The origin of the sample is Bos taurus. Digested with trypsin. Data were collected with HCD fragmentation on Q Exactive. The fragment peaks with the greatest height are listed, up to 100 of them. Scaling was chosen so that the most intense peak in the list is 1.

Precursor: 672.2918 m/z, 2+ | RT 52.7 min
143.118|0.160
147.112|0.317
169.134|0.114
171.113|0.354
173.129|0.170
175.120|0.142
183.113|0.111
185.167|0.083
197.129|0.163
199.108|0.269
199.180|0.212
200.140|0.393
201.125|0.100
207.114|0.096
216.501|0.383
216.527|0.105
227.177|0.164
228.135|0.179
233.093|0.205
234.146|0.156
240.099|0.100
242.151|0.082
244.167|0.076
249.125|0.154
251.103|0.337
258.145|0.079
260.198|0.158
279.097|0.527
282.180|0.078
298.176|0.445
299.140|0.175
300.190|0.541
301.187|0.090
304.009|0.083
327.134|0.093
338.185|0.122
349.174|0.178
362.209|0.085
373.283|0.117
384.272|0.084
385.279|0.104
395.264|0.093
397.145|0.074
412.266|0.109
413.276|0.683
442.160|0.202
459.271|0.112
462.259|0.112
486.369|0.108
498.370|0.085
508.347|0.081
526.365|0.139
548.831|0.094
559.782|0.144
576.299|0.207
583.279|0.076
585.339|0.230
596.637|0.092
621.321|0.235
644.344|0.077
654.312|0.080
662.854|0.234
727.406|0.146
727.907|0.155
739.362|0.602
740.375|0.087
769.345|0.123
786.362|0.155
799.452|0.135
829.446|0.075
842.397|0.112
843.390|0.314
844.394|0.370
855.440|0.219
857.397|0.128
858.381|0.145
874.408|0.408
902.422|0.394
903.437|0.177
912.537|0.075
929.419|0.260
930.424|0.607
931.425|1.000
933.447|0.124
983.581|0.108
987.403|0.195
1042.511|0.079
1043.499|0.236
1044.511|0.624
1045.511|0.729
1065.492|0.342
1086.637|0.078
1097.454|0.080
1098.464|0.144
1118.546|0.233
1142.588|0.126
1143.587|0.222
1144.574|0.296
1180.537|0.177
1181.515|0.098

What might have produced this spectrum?
YDYYYNIDSK - 99%

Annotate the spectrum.
- y(6), 739.362
- b(2), 279.097
- y(7), 902.422
- y(8), 1065.492
- a(2), 251.103
- y(1), 147.112
- y(5), 576.299
- b(3), 442.160
- y(3), 349.174
- y(9), 1180.537
- y(2), 234.146
- y(4), 462.259

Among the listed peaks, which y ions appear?
y1, y2, y3, y4, y5, y6, y7, y8 and y9.

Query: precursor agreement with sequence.
That is an error of -2.0 ppm, since the calculated m/z is 672.2932.

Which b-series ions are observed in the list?
b2 and b3.

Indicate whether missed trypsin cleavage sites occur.
Missed sites: 0.